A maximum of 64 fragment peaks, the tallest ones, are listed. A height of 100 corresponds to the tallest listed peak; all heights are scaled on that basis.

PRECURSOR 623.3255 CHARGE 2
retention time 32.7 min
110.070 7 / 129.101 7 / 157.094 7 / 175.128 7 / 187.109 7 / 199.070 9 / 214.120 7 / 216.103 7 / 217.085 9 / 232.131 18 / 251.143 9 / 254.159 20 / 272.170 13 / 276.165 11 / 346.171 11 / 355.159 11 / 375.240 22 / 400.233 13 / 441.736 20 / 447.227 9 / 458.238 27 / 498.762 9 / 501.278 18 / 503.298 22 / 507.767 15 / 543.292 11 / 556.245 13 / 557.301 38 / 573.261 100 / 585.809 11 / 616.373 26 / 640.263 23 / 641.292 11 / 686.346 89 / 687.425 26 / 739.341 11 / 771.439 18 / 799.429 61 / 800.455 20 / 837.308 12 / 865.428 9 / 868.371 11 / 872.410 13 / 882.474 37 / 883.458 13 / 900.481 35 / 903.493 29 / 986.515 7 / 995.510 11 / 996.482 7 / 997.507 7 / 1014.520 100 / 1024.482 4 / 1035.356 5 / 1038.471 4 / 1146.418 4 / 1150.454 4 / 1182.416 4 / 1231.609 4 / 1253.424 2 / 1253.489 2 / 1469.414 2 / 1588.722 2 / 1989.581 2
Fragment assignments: 187.11 is SV internal, 214.12 is y3-H2O, 232.13 is y3, 346.17 is y4, 441.74 is b8-H2O²⁺, 447.23 is y5, 458.24 is b4, 498.76 is b9-H2O²⁺, 507.77 is b9²⁺, 556.25 is b5-NH3, 557.30 is b10²⁺, 573.26 is b5, 585.81 is b11²⁺, 686.35 is b6, 771.44 is a7, 799.43 is b7, 882.47 is b8-H2O, 883.46 is b8-NH3, 900.48 is b8, 997.51 is b9-NH3, 1014.52 is b9
Proposed peptide: RSVDDLITNVGG
Reliability: 0.99
Other candidates: none in contention
Modified residues: none
Molecular formula: C51H88N16O20
Precursor mass error: +0.3 ppm
Intensity explained: 58%
Cleavages seen: 8 of 11
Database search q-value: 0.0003
Measured neutral mass: 1244.636 Da
Termini: one end was not made by the enzyme
Order not shown by the fragments: R1-D4

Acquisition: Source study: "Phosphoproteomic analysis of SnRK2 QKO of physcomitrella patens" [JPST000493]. Protease for the digest: trypsin. The data come from TripleTOF 5600.